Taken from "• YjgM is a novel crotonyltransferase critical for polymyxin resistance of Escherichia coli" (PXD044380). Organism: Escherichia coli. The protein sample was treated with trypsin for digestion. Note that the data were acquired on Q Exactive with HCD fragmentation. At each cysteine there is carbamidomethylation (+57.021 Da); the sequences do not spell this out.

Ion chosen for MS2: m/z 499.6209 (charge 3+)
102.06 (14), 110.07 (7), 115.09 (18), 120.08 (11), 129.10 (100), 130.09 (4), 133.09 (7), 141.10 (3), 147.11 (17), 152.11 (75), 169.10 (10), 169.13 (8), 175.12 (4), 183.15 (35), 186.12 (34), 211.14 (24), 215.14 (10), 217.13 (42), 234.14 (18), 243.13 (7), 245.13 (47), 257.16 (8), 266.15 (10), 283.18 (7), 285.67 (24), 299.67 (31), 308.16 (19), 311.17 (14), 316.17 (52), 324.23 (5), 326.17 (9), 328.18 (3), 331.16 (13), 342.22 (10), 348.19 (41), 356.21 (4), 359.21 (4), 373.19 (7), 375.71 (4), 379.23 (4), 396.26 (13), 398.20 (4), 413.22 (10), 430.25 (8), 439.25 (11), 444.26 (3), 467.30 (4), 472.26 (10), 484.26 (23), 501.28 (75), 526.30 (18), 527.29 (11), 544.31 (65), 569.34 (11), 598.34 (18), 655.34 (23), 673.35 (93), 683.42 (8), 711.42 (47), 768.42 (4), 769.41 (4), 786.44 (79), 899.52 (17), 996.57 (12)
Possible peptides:
- GKPFAPLLEK(+68.03)NSK	99%
Mods: crotonylation on K10
Elemental formula: C70H113N17O19
Theoretical neutral mass: 1495.8399 Da
Mass error: +0.7 ppm
Share of listed intensity explained: 83%
Bond coverage: 11 of 12
Organism: Escherichia coli
Precursor neutral mass: 1495.841 Da
Annotated peaks: 102.06 = imm(E) | 120.08 = imm(F) | 129.10 = y1-H2O | 130.09 = y1-NH3 | 133.09 = b3-H2O²⁺ | 147.11 = y1 | 169.10 = b2-NH3 | 183.15 = int PL-CO | 186.12 = b2 | 211.14 = int PL | 215.14 = int LE-CO | 217.13 = int PF-CO | 234.14 = y2 | 243.13 = int LE | 245.13 = int PF | 266.15 = b3-NH3 | 283.18 = b3 | 299.67 = b6²⁺ | 308.16 = int EK(+68.03)-H2O | 311.17 = int K(+68.03)N | 316.17 = int PFA | 324.23 = int PLL | 326.17 = int EK(+68.03) | 328.18 = y5-H2O²⁺ | 331.16 = y3-NH3 | 348.19 = y3 | 356.21 = b7²⁺ | 398.20 = int K(+68.03)NS | 413.22 = b4-NH3 | 430.25 = b4 | 439.25 = int LEK(+68.03) | 444.26 = int KPFA | 484.26 = b5-NH3 | 501.28 = b5 | 526.30 = y4-H2O | 544.31 = y4 | 598.34 = b6 | 655.34 = y5-H2O | 673.35 = y5 | 683.42 = a7 | 711.42 = b7 | 768.42 = y6-H2O | 769.41 = y6-NH3 | 786.44 = y6 | 899.52 = y7 | 996.57 = y8